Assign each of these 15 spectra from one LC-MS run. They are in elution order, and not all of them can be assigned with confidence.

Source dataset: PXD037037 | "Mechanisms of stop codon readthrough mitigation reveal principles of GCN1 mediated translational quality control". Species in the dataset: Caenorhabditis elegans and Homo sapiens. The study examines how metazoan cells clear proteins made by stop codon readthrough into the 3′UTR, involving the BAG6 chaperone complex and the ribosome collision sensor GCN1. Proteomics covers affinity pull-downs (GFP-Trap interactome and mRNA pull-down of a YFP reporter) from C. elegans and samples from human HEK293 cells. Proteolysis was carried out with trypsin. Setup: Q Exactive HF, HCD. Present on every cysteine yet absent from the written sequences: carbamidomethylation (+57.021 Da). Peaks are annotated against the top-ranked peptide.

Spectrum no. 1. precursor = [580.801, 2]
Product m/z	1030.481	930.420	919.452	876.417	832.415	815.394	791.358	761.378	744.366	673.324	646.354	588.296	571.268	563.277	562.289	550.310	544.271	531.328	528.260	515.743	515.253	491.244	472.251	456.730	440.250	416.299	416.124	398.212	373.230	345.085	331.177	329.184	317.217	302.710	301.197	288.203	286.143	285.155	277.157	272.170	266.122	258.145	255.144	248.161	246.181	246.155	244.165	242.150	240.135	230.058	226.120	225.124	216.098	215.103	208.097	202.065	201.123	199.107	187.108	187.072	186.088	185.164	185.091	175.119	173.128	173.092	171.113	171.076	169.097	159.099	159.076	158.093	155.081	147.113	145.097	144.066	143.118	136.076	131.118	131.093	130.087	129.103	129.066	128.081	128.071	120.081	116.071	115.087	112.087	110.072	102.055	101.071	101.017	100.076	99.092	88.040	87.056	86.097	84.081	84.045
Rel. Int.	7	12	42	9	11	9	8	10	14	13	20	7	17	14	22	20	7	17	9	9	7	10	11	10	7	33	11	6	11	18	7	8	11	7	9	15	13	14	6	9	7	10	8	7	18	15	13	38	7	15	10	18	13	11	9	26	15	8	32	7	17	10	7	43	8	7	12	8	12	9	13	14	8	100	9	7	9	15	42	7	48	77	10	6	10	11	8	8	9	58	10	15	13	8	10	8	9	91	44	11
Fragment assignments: y1 147.11; y3 416.30; y4 531.33; y5 646.35; y6 761.38; y7 832.42; y8 919.45; b2 242.15; b3 329.18; b5 515.25; y1-H2O 129.10; y1-NH3 130.09; y7-NH3 815.39; y9-NH3 1030.48; y9-NH3++ 515.74; b2-NH3 225.12; immonium Q-NH3 84.05; immonium K-NH3 84.08; immonium L/I 86.10; immonium D 88.04; immonium Q 101.07; immonium R-NH3 112.09
Leading candidate: LQSADN[Deamidated]DIRK
Chance of being right: 99%

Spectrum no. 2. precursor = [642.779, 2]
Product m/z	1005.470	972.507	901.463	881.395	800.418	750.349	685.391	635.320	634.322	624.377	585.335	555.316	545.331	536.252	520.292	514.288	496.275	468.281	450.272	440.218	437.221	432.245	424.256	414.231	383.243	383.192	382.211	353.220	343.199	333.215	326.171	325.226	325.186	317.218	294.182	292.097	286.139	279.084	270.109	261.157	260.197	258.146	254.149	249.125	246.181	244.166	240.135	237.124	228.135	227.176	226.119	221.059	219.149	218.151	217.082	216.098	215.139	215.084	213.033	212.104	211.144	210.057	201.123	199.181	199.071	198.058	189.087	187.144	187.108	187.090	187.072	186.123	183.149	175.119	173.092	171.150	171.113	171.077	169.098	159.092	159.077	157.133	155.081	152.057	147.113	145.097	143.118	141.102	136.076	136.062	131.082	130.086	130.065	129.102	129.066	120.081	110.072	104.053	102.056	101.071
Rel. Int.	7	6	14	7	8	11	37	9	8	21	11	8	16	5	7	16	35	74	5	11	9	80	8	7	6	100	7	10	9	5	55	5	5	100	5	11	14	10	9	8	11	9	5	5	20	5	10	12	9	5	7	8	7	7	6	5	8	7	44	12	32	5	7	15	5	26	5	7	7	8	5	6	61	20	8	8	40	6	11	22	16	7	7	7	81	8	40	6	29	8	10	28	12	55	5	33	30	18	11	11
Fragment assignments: y1 147.11; y2 246.18; y3 333.22; y5 634.32; y8 1005.47; b2 279.08; y1-H2O 129.10; y1-NH3 130.09; b2-CH4SO 215.08; immonium Q 101.07; immonium E 102.06; immonium M 104.05; immonium W 159.09; y5 M+1 635.32
Leading candidate: M[Oxidation]MNQEWDSVK at M+1
Chance of being right: 35%
Competing matches: MM[Oxidation]NQEWDSVK at M+1 (15%)
The doubt is over which residue is modified.

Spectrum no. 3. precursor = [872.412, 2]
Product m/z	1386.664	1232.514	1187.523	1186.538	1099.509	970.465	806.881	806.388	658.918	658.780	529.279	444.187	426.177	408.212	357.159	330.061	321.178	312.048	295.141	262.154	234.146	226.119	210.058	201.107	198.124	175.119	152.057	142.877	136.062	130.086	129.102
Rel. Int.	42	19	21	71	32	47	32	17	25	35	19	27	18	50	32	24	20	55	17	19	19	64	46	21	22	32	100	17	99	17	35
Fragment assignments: y2 234.15; y3 321.18; y4 408.21; y10 970.47; y11 1099.51; y12 1186.54; y14 1386.66; y16++ 806.39; b3 357.16; b4 444.19; y1-H2O 129.10; y1-NH3 130.09; b4-H2O 426.18; a2 201.11
Leading candidate: MPQSLSESSSSTISSSK at M+1
Chance of being right: 99%

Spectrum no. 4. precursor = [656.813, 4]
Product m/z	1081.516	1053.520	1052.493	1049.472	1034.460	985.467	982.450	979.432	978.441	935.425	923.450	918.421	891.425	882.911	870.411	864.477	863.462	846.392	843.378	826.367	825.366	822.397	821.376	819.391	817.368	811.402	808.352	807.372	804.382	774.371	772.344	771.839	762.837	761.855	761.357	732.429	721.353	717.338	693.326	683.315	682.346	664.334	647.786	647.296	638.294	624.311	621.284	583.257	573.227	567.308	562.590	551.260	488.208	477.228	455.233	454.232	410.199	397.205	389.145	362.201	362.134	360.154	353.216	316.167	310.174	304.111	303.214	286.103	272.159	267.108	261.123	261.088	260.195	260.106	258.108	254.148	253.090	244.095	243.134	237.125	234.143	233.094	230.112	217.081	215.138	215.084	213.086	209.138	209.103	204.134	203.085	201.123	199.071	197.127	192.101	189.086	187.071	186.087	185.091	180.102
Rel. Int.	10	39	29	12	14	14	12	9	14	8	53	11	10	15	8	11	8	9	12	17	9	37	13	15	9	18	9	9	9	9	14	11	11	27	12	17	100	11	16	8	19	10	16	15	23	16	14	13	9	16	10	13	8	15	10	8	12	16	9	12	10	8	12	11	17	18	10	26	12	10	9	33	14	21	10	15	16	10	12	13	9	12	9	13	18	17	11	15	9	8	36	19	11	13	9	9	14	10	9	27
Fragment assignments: y2 310.17; y3 397.21; y5 567.31; y7 819.39; y7++ 410.20; y8 982.45; y9 1081.52; y12++ 717.34; y14++ 843.38; y14+++ 562.59; y18+++ 693.33; b3 304.11; b8 825.37; b14++ 771.84; b15++ 821.38; b22+++ 826.37; b3-H2O 286.10; b14-H2O++ 762.84; b14++ M+1 772.34
Leading candidate: SSELEHAAIHDHSQVYHDGLSYK at M+1
Chance of being right: 99%

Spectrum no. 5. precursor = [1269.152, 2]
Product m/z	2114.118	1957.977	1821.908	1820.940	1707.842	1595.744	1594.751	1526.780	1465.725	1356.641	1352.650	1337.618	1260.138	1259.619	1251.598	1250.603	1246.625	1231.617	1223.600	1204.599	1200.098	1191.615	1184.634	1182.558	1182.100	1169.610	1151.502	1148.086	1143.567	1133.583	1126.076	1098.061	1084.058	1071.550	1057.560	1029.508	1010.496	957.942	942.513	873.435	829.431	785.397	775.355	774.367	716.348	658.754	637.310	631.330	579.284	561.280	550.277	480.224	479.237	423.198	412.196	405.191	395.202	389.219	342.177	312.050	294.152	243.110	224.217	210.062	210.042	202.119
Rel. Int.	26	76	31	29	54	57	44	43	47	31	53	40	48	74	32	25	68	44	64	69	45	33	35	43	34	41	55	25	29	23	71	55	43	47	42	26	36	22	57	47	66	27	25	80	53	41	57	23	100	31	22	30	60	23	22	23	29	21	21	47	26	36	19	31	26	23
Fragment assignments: y2 243.11; y3 342.18; y4 479.24; y5 550.28; y6 637.31; y7 774.37; y8 873.44; y9 1010.50; y12 1223.60; y13 1352.65; y14 1465.73; y15 1594.75; y16 1707.84; y17 1820.94; y18 1957.98; y20 2114.12; y20++ 1057.56; y21++ 1126.08; y22++ 1169.61; b4 423.20; b5 480.22; b6 579.28; b7 716.35; b8 829.43; b9 942.51; b10 1071.55; b11 1184.63; b15 1526.78; b21++ 1098.06; b4-H2O 405.19; b6-H2O 561.28; b23-H2O++ 1182.10; a4 395.20; precursor-H2O++ 1259.62; precursor-NH3++ 1260.14; y15 M+1 1595.74
Leading candidate: TPSHGVHLIEIEGGVHVHSAHVSH at M+1
Chance of being right: 99%

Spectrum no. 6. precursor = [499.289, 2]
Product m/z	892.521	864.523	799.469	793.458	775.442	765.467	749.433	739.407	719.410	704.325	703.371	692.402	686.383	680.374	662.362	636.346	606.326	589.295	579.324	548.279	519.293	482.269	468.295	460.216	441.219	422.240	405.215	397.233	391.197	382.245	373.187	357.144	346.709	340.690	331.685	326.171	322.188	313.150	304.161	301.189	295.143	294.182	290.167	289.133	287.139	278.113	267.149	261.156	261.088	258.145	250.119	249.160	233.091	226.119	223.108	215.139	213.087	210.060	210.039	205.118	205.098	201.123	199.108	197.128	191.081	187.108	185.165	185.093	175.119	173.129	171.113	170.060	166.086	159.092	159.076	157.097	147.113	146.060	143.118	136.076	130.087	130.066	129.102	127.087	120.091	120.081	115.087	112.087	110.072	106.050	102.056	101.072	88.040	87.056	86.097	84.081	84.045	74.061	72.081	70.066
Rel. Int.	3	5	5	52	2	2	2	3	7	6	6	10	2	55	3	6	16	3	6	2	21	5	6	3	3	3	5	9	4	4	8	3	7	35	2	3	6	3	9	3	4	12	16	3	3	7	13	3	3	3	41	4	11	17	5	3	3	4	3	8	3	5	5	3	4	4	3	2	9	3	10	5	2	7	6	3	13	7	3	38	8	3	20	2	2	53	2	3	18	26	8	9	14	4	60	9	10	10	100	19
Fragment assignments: y1 106.05; y2 205.12; y6 686.38; y7 799.47; b2 199.11; b4 468.30; b6 680.37; b6++ 340.69; b7 793.46; b7++ 397.23; b8 892.52; y1-H2O 88.04; y2-H2O 187.11; b3-H2O 294.18; b6-H2O 662.36; b6-H2O++ 331.69; b7-H2O 775.44; a1 74.06; a2 171.11; a7 765.47; internal PD-CO 185.09; internal PD 213.09; internal PDL 326.17; internal IRPD 482.27; internal PIRPD 579.32; immonium P 70.07; immonium V 72.08; immonium L/I 86.10; immonium R-NH3 112.09
Leading candidate: TPIRPDLVS
Chance of being right: 98%

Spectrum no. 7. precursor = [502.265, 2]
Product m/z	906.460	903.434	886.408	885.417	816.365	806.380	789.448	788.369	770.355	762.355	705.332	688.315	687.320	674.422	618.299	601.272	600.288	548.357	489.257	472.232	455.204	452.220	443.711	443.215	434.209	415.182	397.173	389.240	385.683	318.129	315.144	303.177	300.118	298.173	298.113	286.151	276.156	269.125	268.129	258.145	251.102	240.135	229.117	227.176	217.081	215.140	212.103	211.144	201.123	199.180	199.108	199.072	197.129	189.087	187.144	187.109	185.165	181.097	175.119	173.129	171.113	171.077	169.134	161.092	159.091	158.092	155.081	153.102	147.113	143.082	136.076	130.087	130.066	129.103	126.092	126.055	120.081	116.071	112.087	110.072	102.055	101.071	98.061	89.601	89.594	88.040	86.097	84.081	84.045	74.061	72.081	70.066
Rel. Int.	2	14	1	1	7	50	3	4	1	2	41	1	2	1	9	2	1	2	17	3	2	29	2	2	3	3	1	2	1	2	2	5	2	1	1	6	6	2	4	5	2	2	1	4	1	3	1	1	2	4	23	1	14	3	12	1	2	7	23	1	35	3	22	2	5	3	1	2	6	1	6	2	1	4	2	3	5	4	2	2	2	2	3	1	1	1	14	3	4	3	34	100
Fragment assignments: none
Leading candidate: no peptide assigned

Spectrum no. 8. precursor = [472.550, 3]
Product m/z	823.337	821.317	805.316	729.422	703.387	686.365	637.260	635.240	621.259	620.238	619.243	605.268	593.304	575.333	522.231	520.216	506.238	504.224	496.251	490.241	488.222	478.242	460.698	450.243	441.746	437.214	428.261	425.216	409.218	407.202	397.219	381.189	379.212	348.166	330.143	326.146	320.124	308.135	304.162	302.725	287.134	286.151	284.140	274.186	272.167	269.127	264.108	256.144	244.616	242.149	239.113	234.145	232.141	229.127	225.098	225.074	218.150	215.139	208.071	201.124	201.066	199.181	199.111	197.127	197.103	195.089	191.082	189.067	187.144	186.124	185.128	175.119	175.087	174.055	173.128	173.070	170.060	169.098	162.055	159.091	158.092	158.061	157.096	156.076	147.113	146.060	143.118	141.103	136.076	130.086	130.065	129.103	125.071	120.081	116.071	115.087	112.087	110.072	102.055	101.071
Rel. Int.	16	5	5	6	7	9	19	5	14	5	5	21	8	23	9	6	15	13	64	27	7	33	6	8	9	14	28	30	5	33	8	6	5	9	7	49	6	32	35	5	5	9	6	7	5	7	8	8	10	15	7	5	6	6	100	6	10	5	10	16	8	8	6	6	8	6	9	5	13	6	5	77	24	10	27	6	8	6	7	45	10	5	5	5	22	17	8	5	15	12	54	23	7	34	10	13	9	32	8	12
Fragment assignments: y1 175.12; y2 304.16; y3 490.24; y4 605.27; y5 823.34; y6++ 460.70; b2 225.10; b3 326.15; b4 425.22; b5 496.25; b6 593.30; b10++ 621.26; y1-NH3 158.09; y2-H2O 286.15; y2-NH3 287.13; b3-H2O 308.14; b4-H2O 407.20; b5-H2O 478.24; a2 197.10; a4 397.22; internal AP-CO 141.10; internal AP 169.10; internal TV-CO 173.13; internal TV 201.12; internal HT 239.11; internal HTVA 409.22; immonium E 102.06; immonium H 110.07; immonium R-NH3 112.09; immonium W 159.09
Leading candidate: SHTVAPW[Dioxidation]DWER
Chance of being right: 50%
Competing matches: SHTVAPWDW[Dioxidation]ER (35%)
The doubt is over which residue is modified.

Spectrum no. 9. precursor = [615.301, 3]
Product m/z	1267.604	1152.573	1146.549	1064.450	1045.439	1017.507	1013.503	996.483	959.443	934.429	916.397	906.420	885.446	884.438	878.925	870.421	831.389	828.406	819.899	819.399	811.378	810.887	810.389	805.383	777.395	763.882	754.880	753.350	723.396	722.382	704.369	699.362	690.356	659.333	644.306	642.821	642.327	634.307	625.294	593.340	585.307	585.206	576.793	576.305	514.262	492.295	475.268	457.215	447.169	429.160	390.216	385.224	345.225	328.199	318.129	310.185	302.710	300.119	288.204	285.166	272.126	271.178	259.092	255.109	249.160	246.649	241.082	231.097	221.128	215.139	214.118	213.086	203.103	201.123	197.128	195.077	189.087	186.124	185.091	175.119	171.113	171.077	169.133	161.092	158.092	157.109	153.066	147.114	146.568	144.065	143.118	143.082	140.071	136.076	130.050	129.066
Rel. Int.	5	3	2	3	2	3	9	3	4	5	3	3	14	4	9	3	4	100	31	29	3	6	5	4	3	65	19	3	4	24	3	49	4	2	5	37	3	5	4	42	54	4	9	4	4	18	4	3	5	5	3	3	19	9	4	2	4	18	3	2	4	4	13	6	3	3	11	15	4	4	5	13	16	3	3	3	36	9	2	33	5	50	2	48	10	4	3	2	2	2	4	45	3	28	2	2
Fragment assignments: y1 175.12; y2 288.20; y3 345.23; y4 492.30; y4++ 246.65; y5 593.34; y6 722.38; y7 885.45; y8 1013.50; y9++ 585.31; y10++ 642.82; y11++ 699.36; y12++ 763.88; y13++ 828.41; y14++ 878.93; b2 189.09; b3 318.13; b4 447.17; b7 831.39; b8 959.44; y1-H2O 157.11; y1-NH3 158.09; y2-NH3 271.18; y3-NH3 328.20; y4-NH3 475.27; y6-H2O 704.37; y8-NH3 996.48; y9-NH3 1152.57; y9-NH3++ 576.79; y10-NH3 1267.60; y10-NH3++ 634.31; y11-H2O++ 690.36; y12-H2O++ 754.88; y13-H2O++ 819.40; y13-NH3++ 819.90; y14-NH3++ 870.42; b2-H2O 171.08; b3-H2O 300.12; b4-H2O 429.16; a2 161.09; internal GL-CO 143.12; internal GL 171.11; internal TE-CO 203.10; internal TE-H2O 213.09; internal TE 231.10; internal EE-H2O 241.08; internal EE 259.09; internal RQ 285.17; internal EIDR 514.26; immonium Y 136.08
Leading candidate: STEEIDRQYETFGLR
Chance of being right: 99%

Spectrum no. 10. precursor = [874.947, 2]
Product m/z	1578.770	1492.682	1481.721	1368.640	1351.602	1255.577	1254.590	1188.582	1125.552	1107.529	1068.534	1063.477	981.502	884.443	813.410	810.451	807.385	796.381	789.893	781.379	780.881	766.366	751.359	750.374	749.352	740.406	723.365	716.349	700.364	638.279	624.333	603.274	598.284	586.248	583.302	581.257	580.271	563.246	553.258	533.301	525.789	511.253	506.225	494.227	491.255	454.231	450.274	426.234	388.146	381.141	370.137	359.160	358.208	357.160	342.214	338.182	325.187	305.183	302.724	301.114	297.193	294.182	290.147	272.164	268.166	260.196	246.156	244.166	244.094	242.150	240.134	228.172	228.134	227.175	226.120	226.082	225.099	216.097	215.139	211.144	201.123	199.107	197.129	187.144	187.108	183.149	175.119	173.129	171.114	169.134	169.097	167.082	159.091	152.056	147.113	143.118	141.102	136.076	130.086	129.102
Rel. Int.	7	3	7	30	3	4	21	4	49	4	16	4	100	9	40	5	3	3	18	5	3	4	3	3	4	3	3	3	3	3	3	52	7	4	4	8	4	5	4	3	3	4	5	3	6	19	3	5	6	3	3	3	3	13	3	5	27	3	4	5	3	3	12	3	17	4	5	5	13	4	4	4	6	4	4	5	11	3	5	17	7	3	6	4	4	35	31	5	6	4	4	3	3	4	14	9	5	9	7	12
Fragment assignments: y1 175.12; y2 290.15; y4 506.23; y5 603.27; y6 716.35; y7 813.41; y8 884.44; y9 981.50; y9++ 491.26; y10 1068.53; y11 1125.55; y12 1254.59; y13 1368.64; y14 1481.72; y15 1578.77; y15++ 789.89; b2 171.11; b3 268.17; b6 624.33; y5-NH3 586.25; y7-NH3 796.38; y13-NH3 1351.60; y15-H2O++ 780.88; y15-NH3++ 781.38; b8-H2O 750.37; b8-NH3 751.36; a2 143.12; internal PA-CO 141.10; internal PA 169.10; internal LP-CO 183.15; internal LP 211.14; internal NE-CO 216.10; internal NE-H2O 226.08; internal LN 228.13; internal NE 244.09; internal NEG 301.11; internal PLN 325.19; internal NEGS 388.15; internal PLNE 454.23; internal PLNEG 511.25; internal PLNEGS 598.28
Leading candidate: GLPLNEGSPAPLPSEDR
Chance of being right: 99%

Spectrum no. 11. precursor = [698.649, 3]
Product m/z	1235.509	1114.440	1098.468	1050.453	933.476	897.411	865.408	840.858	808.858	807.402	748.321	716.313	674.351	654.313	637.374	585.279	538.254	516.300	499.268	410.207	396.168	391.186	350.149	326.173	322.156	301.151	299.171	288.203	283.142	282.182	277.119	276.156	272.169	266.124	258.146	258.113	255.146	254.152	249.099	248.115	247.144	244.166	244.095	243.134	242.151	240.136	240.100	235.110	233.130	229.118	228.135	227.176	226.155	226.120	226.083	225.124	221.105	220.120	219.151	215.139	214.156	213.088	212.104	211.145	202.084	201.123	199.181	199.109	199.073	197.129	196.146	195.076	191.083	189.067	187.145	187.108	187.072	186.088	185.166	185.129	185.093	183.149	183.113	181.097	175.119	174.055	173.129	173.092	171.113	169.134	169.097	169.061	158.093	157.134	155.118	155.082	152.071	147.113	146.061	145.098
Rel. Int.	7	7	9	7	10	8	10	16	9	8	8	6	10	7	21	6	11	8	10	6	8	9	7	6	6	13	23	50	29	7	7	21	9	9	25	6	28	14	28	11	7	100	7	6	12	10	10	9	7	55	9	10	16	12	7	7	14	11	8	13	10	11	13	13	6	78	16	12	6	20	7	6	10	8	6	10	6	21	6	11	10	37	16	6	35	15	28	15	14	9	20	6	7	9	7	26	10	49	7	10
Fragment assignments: y1 147.11; y2 276.16; y3 391.19; y4 538.25; y9 1114.44; y12++ 748.32; y14++ 840.86; y15++ 897.41; b2 173.09; b3 301.15; y2-H2O 258.15; y12-CH4SO++ 716.31; y14-CH4SO++ 808.86; b2-H2O 155.08; b3-H2O 283.14; a2 145.10
Leading candidate: ATQIGQIMHGM[Oxidation]EQDFDEK
Chance of being right: 75%
Competing matches: ATQIGQIM[Oxidation]HGMEQDFDEK (25%)
The doubt is over which residue is modified.

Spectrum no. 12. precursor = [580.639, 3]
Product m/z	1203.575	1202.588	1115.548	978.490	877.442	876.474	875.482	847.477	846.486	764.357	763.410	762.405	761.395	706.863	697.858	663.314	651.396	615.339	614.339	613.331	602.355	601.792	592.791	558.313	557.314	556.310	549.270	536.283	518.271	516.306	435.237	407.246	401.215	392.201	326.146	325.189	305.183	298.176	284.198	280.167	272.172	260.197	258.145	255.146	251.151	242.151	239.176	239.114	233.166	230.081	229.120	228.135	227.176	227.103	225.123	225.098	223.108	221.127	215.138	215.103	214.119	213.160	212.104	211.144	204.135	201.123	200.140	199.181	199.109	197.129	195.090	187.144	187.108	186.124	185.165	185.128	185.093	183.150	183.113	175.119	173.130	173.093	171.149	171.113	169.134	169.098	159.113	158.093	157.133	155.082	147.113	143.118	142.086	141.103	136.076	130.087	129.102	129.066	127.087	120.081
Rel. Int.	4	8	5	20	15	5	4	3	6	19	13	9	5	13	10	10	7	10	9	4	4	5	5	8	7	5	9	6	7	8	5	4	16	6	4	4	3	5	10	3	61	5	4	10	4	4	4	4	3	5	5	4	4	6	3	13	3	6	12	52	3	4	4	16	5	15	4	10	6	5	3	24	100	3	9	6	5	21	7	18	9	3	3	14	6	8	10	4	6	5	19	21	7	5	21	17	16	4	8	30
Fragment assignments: y1 175.12; y2 272.17; y3 401.22; y5 663.31; y6 764.36; y7 877.44; y8 978.49; y9 1115.55; y10 1202.59; y10++ 601.79; y12++ 706.86; y13++ 763.41; b2 215.10; y1-NH3 158.09; y2-NH3 255.15; y9-H2O++ 549.27; y10-H2O++ 592.79; y12-H2O++ 697.86; a2 187.11; internal LS-CO 173.13; internal LS-H2O 183.11; internal LP-CO 183.15; internal VL-CO 185.17; internal TI-CO 187.14; internal TI-H2O 197.13; internal EP-CO 199.11; internal LS 201.12; internal LP 211.14; internal VL 213.16; internal TI 215.14; internal SH 225.10; internal EP 227.10; internal HT 239.11; internal PLS-H2O 280.17; internal PLS 298.18; internal SHT 326.15; internal PLSH 435.24; internal PLSHT 536.28; immonium F 120.08
Leading candidate: DVLPLSHTITFDEPR
Chance of being right: 99%

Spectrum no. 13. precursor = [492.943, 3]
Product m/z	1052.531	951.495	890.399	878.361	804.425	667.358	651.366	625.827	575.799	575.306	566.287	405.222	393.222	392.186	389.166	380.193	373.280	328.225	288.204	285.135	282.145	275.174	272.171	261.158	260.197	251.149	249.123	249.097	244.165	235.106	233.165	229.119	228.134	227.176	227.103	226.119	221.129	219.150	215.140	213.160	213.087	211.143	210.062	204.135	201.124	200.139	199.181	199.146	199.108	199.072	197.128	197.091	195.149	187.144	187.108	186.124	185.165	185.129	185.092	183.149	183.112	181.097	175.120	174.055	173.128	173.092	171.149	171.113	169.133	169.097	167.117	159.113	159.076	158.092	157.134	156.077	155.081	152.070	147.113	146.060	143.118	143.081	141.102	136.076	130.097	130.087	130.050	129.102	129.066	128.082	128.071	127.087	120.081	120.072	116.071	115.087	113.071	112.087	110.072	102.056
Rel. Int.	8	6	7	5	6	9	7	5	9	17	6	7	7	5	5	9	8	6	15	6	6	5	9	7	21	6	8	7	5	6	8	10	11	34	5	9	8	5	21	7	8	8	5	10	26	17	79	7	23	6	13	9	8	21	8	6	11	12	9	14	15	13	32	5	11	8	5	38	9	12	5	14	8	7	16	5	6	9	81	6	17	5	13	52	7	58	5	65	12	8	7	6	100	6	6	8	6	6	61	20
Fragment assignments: y1 147.11; y2 260.20; y3 373.28; y3++ 187.14; y5 651.37; y6 804.43; y7 951.50; y8 1052.53; y9++ 575.31; y10++ 625.83; b2 227.18; b3 328.23; y1-H2O 129.10; y1-NH3 130.09; a2 199.18; internal TP-CO 171.11; internal TP-H2O 181.10; internal LT-H2O 197.13; internal TP 199.11; internal DI-CO 201.12; internal LT 215.14; internal TF-CO 221.13; internal DI 229.12; internal TF 249.12; immonium H 110.07; immonium F 120.08; immonium Y 136.08
Leading candidate: LLTPTFH[Oxidation]YDILK
Chance of being right: 70%

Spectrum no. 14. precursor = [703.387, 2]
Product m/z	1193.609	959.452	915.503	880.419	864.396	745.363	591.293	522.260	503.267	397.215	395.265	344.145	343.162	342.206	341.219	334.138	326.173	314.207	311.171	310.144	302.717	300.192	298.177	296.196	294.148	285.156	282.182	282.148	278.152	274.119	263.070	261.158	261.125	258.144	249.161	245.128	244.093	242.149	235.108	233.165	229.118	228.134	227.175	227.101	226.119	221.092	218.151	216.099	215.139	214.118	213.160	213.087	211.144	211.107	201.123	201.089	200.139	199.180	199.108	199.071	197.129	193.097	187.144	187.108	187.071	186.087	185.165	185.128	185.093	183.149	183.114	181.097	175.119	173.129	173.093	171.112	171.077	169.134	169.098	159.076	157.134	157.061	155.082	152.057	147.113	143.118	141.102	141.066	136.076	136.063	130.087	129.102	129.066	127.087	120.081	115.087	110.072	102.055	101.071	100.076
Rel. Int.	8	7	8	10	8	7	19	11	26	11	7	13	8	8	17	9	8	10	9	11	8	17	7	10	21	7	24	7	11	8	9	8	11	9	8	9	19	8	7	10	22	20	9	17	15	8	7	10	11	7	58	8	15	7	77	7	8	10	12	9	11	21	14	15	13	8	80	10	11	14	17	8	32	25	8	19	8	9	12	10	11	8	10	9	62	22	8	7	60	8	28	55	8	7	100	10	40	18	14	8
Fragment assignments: y1 147.11; y2 310.14; y10 1193.61; b2 213.16; b3 300.19; y1-H2O 129.10; y1-NH3 130.09; b3-H2O 282.18; b4-H2O 395.27; a2 185.17; immonium E 102.06
Leading candidate: VLSLLNEVDIM[Dioxidation]K
Chance of being right: 35%

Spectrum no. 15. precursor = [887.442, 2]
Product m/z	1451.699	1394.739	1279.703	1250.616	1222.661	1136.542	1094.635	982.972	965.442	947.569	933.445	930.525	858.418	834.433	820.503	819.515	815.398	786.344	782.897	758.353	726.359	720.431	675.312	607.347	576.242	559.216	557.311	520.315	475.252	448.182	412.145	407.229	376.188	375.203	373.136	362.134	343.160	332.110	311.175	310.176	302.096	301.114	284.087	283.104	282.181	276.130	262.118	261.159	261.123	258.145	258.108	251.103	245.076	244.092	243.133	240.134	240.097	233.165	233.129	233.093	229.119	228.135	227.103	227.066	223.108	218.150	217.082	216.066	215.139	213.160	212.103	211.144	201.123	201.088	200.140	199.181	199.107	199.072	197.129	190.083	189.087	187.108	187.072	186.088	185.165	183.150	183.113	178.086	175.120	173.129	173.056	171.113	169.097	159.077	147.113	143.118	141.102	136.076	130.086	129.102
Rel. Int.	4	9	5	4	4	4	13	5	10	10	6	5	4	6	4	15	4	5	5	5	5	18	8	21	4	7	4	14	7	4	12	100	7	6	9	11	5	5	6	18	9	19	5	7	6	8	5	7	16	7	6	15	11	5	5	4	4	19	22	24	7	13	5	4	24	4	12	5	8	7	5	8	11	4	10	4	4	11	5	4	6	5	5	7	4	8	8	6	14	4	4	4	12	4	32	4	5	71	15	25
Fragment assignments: y1 147.11; y2 310.18; y3 407.23; y4 520.32; y5 607.35; y6 720.43; y8 947.57; y9 1094.64; y11 1279.70; y12 1394.74; b2 251.10; y1-H2O 129.10; y1-NH3 130.09; y8-NH3 930.53; b2-H2O 233.09; b3-H2O 362.13; a2 223.11; internal N[Deamidated]G 173.06; internal LS-CO 173.13; internal LS-H2O 183.11; internal LP-CO 183.15; internal VL-CO 185.17; internal GQ 186.09; internal SE-CO 189.09; internal SE-H2O 199.07; internal QV-CO 200.14; internal LS 201.12; internal LP 211.14; internal VL 213.16; internal SE 217.08; internal EN[Deamidated]-H2O 227.07; internal QV 228.14; internal PY-CO 233.13; internal EN[Deamidated] 245.08; internal PY 261.12; internal N[Deamidated]GQ 301.11; internal SEN[Deamidated] 332.11; internal FQV 375.20; internal N[Deamidated]GQF 448.18; immonium Y 136.08
Leading candidate: YSEN[Deamidated]GQFQVLSLPYK
Chance of being right: 98%